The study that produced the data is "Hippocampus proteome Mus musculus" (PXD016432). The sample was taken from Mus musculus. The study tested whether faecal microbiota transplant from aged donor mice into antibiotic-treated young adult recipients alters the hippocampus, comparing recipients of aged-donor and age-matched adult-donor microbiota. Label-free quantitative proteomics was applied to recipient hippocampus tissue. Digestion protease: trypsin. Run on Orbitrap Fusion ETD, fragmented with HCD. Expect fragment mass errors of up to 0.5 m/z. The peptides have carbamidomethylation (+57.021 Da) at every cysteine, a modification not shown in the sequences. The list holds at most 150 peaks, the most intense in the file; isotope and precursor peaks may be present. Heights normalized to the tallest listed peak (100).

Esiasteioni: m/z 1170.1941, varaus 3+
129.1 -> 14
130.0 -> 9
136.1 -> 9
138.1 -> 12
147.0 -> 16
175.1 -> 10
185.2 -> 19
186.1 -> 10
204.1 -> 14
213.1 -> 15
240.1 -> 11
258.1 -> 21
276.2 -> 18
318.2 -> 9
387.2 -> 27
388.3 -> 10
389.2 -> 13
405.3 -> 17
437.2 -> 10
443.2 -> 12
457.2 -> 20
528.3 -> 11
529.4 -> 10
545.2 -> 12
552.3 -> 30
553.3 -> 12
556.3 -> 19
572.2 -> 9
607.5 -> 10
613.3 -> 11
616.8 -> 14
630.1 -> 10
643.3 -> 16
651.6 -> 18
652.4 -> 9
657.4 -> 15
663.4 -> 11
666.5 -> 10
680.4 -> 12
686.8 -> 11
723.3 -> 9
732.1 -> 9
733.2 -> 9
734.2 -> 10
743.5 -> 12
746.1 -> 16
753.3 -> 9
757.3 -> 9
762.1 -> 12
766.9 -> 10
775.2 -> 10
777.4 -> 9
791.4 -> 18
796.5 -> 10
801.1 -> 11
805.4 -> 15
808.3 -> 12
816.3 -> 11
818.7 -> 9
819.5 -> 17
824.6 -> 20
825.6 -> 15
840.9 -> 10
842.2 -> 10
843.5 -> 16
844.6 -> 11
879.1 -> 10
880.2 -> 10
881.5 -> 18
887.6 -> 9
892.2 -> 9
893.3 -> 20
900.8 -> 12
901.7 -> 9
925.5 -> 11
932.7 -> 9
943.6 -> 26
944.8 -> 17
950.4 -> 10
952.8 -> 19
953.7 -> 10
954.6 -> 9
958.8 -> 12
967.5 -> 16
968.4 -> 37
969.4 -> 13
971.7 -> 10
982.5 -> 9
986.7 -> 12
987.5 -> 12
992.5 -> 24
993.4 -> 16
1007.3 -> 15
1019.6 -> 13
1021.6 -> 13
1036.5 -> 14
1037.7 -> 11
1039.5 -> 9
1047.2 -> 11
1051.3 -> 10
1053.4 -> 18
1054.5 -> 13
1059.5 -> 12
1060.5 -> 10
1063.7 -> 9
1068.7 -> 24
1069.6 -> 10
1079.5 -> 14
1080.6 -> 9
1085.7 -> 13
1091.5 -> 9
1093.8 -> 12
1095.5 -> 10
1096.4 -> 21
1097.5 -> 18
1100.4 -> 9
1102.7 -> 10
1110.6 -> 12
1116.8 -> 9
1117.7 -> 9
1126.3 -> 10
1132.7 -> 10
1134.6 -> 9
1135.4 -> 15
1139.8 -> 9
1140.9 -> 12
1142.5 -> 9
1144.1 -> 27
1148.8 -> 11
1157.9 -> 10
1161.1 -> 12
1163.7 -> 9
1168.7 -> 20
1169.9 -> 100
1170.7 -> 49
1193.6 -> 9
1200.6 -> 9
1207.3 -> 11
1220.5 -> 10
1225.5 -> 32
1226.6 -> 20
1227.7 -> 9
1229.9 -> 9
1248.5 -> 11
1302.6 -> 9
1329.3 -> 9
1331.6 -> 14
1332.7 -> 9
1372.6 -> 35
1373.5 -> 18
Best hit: VLEDVGKTTPQYMEGMEQVFEQCQQFEEK isolated at M+1 40%; VLEDVGKTTPQYMEGMEQ(+0.98)VFEQCQQFEEK 40%
A deamidated peptide is hard to tell from a heavier isotope of the unmodified one.
Neutral mass: 3507.560 Da (M+1 peak)
Ions assigned for the leading candidate:
- y1-H2O, 129.1
- Y immonium, 136.1
- y1, 147.0
- a2, 185.2
- b2, 213.1
- y2, 276.2
- y3, 405.3
- b4, 457.2
- y4, 552.3
- y4 13C, 553.3
- b5, 556.3
- b6, 613.3
- b12 2+, 666.5
- y5, 680.4
- y10 2+, 686.8
- b13 2+, 732.1
- b14 2+, 796.5
- y6, 808.3
- b9, 943.6
- b9 13C, 944.8
- y15 2+, 958.8
- y7, 968.4
- y7 13C, 969.4
- b19 2+, 1068.7
- y8, 1096.4
- y8 13C, 1097.5
- b20 2+, 1142.5
- y9, 1225.5
- y9 13C, 1226.6
- b12, 1331.6
- b12 13C, 1332.7
- y10, 1372.6
- y10 13C, 1373.5